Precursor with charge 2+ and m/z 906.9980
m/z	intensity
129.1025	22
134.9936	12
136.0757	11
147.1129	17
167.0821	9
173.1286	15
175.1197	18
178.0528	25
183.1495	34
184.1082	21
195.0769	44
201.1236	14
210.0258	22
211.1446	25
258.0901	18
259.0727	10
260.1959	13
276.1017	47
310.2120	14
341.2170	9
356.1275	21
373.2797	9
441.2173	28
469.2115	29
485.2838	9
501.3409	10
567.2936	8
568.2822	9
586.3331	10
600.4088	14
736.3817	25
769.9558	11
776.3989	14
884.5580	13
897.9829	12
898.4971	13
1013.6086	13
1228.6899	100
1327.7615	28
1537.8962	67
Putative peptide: QM[Oxidation]PLVSQENGIVQLLK
Chance of being right: 99%
Modifications: oxidation on M2
Precursor mass error: -0.0 ppm
Backbone bonds with an ion: 10 of 15
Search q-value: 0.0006
Observed mass: 1811.981 Da
Specificity: one end was not made by the enzyme
Residues whose order the peaks leave open: Q1-M2, P3-L4, S6-Q7, N9-I11
Fragment annotation:
mz,ion
129.10,y(1)-H2O
147.11,y(1)
183.15,int. PL-CO
211.14,int. PL
258.09,b(2)-H2O
259.07,b(2)-NH3
260.20,y(2)
276.10,b(2)
310.21,int. PLV
341.22,int. IVQ
356.13,b(3)-NH3
373.28,y(3)
469.21,b(4)-NH3
501.34,y(4)
567.29,b(5)-H2O
568.28,b(5)-NH3
600.41,y(5)
884.56,y(8)
1013.61,y(9)
1228.69,y(11)
1327.76,y(12)
1537.90,y(14)

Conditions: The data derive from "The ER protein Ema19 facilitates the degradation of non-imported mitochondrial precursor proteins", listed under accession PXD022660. Species in the dataset: Chlamydomonas reinhardtii and Saccharomyces cerevisiae. Yeast grown in full glucose medium, glass-bead lysis, GFP-Trap pull-down, on-bead trypsin digest, C18 stage tips; 30 cm C18 column, 90 min gradient, Q Exactive HF, data-dependent top15 HCD. The sample: material: cell lysate; medium: full medium with 2% glucose; extract: GFP-Trap co-immunoprecipitation, on-bead tryptic digest. Digestion: trypsin. The experiment used Q Exactive HF as its mass spectrometer. Multiply charged fragments may be listed at their singly charged m/z, since the data were charge-deconvoluted.